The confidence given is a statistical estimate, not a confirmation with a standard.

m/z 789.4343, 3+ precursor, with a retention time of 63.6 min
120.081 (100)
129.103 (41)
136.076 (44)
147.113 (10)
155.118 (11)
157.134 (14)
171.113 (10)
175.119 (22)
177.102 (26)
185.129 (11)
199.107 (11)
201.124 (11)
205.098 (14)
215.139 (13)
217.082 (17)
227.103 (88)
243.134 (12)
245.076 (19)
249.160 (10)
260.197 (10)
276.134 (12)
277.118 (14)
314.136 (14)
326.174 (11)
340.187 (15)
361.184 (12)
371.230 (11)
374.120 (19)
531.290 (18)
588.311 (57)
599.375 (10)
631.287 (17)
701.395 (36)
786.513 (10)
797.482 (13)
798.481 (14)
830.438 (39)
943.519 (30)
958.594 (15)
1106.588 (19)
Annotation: immonium F = 120.08, b2 = 227.10, y1-H2O = 129.10, internal-PEI = 340.19, y10 = 958.59, internal-SPE = 314.14, a2 = 199.11, y4-NH3++ = 201.12, y8 = 786.51, y2 = 260.20, y1 = 147.11
Peptide candidates:
1. PETHAFVTSPEIVTALAIAGTLK: 50%
Precursor neutral mass: 2365.281 Da

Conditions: Material from Mus musculus was analysed. Kidney mitochondrial membranes (20 µg) digested with trypsin in 0.5% deoxycholate for 48 h; deoxycholate removed by ethyl acetate extraction; nano C18 reverse-phase LC, 84 min gradient; Q Exactive Plus, HCD top-10 DDA, label-free. The sample: material: kidney mitochondrial membranes; genotype: wild type; health: healthy; time: age 4-5 weeks. Peptides were produced with trypsin as the protease. The fragmentation method was HCD.